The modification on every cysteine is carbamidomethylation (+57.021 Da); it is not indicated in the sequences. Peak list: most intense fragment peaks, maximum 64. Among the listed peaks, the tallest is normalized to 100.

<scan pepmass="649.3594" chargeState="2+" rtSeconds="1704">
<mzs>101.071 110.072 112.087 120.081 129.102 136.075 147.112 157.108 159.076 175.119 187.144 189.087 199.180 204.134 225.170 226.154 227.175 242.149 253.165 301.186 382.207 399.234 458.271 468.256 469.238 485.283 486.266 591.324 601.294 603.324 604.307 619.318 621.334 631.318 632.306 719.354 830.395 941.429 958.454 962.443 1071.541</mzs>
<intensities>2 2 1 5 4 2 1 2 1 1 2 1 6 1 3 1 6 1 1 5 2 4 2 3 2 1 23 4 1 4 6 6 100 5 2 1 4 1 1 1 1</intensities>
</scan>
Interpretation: unidentified

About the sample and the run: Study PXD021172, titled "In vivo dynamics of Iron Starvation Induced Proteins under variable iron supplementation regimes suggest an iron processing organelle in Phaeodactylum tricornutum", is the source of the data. organism=Phaeodactylum tricornutum. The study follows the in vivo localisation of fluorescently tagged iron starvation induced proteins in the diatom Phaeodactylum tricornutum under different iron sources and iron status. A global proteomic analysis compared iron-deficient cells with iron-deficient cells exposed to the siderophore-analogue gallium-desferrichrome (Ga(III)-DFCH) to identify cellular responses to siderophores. Recorded for this sample: material: cells. The digestion used trypsin. Acquisition was done on Q Exactive Plus.